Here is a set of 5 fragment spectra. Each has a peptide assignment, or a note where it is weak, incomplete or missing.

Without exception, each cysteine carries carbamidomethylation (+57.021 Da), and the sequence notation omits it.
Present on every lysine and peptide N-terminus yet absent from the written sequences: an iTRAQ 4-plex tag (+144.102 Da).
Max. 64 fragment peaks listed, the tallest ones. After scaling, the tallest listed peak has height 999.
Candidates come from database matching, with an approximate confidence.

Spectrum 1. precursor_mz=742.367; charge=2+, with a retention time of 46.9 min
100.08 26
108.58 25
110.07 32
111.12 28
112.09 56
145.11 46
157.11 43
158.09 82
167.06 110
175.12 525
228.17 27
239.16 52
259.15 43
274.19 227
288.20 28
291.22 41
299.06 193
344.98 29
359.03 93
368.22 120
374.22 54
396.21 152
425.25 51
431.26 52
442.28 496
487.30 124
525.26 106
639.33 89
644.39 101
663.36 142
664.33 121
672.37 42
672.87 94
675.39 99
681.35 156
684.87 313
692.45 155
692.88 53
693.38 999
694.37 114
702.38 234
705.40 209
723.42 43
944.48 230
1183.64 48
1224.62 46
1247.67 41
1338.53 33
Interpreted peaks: 175.12 y1; 288.20 y2; 442.28 y4; 259.15 b2; 396.21 b3; 525.26 b4; 681.35 b5; 157.11 y1-H2O; 158.09 y1-NH3; 425.25 y4-NH3; 705.40 y7-H3PO4; 431.26 y8-H3PO4(2+); 664.33 b5-NH3; 944.48 b8-H3PO4; 368.22 a3; 693.38 precursor-H3PO4(2+); 110.07 Imm-H; 112.09 Imm-R-NH3; 145.11 intact tag
Best candidate: GGHERPPS[+79.9663]PGLR
Chance of being right: 99%
Formula: C57[13C]3H99N21[15N]O20P; Theoretical neutral mass: 1482.7215 Da; Backbone bonds with an ion: 7 of 11

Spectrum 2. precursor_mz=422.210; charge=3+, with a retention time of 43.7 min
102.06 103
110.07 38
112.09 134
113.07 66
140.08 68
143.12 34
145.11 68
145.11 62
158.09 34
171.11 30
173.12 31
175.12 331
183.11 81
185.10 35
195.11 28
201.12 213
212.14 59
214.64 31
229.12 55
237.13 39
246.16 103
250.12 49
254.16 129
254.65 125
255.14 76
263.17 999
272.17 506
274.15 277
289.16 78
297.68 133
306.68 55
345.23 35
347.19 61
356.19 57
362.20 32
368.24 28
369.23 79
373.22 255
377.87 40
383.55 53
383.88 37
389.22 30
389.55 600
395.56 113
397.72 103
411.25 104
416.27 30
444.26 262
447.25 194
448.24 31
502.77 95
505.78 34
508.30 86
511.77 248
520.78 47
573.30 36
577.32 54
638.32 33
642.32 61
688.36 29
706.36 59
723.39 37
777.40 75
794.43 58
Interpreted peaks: 175.12 y1; 272.17 y2; 214.64 y3(2+); 263.17 y4(2+); 274.15 b1; 373.22 b2; 444.26 b3; 573.30 b4; 158.09 y1-NH3; 254.16 y2-H2O; 255.14 y2-NH3; 411.25 y3-NH3; 508.30 y4-NH3; 254.65 y4-NH3(2+); 297.68 y5-H3PO4(2+); 723.39 y6-H3PO4; 362.20 y6-H3PO4(2+); 794.43 y7-H3PO4; 397.72 y7-H3PO4(2+); 447.25 y8-H3PO4(2+); 642.32 b5-H3PO4; 448.24 b7-H3PO4(2+); 246.16 a1; 345.23 a2; 416.27 a3; 389.55 precursor-H3PO4(3+); 143.12 VA-CO internal; 171.11 VA internal; 102.06 Imm-E; 112.09 Imm-R-NH3; 145.11 intact tag
Best candidate: EVAES[+79.9663]PRPR
Chance of being right: 99%
Formula: C47[13C]3H86N16[15N]O19P; Theoretical neutral mass: 1263.6095 Da; Backbone bonds with an ion: 8 of 8

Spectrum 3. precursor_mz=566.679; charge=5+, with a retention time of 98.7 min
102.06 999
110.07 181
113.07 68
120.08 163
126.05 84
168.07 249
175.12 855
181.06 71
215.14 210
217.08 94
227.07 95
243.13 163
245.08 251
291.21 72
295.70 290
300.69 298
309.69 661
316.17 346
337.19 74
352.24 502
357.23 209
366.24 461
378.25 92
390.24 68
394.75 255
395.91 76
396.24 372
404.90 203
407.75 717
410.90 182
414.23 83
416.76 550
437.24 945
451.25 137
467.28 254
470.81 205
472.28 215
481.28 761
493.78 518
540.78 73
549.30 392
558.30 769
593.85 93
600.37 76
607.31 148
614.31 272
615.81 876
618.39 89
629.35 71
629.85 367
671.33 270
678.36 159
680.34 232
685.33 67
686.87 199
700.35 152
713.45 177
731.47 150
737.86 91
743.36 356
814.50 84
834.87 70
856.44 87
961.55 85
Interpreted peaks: 175.12 y1; 316.17 y4(2+); 437.24 y6(2+); 493.78 y7(2+); 558.30 y8(2+); 615.81 y9(2+); 680.34 y10(2+); 618.39 b3; 309.69 b3(2+); 731.47 b4; 366.24 b4(2+); 416.76 b5(2+); 961.55 b6; 481.28 b6(2+); 451.25 y3-NH3; 614.31 y4-NH3; 743.36 y5-NH3; 856.44 y6-NH3; 549.30 y8-H2O(2+); 607.31 y9-NH3(2+); 671.33 y10-H2O(2+); 600.37 b3-H2O; 300.69 b3-H2O(2+); 713.45 b4-H2O; 357.23 b4-H2O(2+); 814.50 b5-H2O; 407.75 b5-H2O(2+); 472.28 b6-H2O(2+); 629.85 b9-H3PO4(2+); 686.87 b10-H3PO4(2+); 215.14 IT internal; 217.08 ED-CO internal; 227.07 ED-H2O internal; 243.13 EI internal; 245.08 ED internal; 102.06 Imm-E; 110.07 Imm-H
Best candidate: KNSITEIS[+79.9663]DNEDELLEYHRR
Chance of being right: 65%
Alternative assignments: KNSIT[+79.9663]EISDNEDELLEYHRR 35%
The fragments leave the site open.

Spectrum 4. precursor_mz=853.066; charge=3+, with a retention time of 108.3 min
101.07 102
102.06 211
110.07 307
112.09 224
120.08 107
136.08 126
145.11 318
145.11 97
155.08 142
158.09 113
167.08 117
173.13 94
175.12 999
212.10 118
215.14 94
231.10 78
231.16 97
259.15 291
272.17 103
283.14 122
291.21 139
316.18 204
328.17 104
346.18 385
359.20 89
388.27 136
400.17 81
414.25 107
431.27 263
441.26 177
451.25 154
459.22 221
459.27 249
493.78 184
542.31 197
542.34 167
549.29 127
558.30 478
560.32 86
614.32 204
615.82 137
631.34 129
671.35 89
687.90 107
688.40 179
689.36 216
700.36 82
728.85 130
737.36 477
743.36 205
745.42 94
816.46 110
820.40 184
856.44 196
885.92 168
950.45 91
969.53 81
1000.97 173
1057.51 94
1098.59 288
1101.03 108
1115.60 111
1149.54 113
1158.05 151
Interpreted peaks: 175.12 y1; 631.34 y4; 316.18 y4(2+); 493.78 y7(2+); 1115.60 y8; 558.30 y8(2+); 615.82 y9(2+); 737.36 y11(2+); 259.15 b1; 346.18 b2; 459.27 b3; 560.32 b4; 689.36 b5; 158.09 y1-NH3; 451.25 y3-NH3; 614.32 y4-NH3; 743.36 y5-NH3; 856.44 y6-NH3; 969.53 y7-NH3; 549.29 y8-H2O(2+); 728.85 y11-NH3(2+); 885.92 y14-H3PO4(2+); 950.45 y15-H3PO4(2+); 1000.97 y16-H3PO4(2+); 1057.51 y17-H3PO4(2+); 1101.03 y18-H3PO4(2+); 328.17 b2-H2O; 441.26 b3-H2O; 542.31 b4-H2O; 671.35 b5-H2O; 231.16 a1; 431.27 a3; 820.40 precursor-H3PO4(3+); 215.14 IT internal; 231.10 TE internal; 102.06 Imm-E; 110.07 Imm-H; 112.09 Imm-R-NH3; 136.08 Imm-Y; 145.11 intact tag
Best candidate: NSITEIS[+79.9663]DNEDELLEYHRR
Chance of being right: 99%
Formula: C101[13C]3H166N30[15N]O42P; Theoretical neutral mass: 2556.1615 Da; Backbone bonds with an ion: 11 of 18

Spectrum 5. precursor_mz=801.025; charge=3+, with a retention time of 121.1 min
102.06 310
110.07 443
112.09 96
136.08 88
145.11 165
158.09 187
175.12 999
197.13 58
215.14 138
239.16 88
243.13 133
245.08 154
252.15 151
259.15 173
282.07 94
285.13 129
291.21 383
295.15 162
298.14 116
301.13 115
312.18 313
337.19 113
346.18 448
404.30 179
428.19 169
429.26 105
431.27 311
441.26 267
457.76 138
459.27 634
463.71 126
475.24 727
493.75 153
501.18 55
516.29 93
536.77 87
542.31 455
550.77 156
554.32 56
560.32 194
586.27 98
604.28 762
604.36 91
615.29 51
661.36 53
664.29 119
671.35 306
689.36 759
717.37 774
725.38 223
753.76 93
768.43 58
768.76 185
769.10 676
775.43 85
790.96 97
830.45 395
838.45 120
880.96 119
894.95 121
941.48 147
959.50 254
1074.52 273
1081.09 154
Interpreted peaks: 175.12 y1; 312.18 y2; 475.24 y3; 604.28 y4; 717.37 y5; 830.45 y6; 959.50 y7; 1074.52 y8; 259.15 b1; 346.18 b2; 459.27 b3; 560.32 b4; 689.36 b5; 158.09 y1-NH3; 295.15 y2-NH3; 586.27 y4-H2O; 941.48 y7-H2O; 441.26 b3-H2O; 542.31 b4-H2O; 671.35 b5-H2O; 431.27 a3; 661.36 a5; 197.13 IT-H2O internal; 215.14 IT internal; 243.13 EI internal; 245.08 ED internal; 301.13 YH internal; 102.06 Imm-E; 110.07 Imm-H; 112.09 Imm-R-NH3; 136.08 Imm-Y; 145.11 intact tag
Best candidate: NSITEIS[+79.9663]DNEDELLEYHR
Chance of being right: 99%
Formula: C95[13C]3H154N26[15N]O41P; Theoretical neutral mass: 2400.0604 Da; Backbone bonds with an ion: 13 of 17

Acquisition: Sample origin: Mus musculus. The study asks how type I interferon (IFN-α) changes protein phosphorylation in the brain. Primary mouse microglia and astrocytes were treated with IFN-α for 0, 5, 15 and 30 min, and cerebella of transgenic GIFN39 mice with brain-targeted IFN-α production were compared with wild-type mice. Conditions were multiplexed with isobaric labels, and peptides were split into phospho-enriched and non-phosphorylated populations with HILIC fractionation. Recorded for this sample: material: primary astrocytes; extract: singly phosphorylated peptides; fraction: 2. Cleavage enzyme: trypsin. The data come from Q Exactive.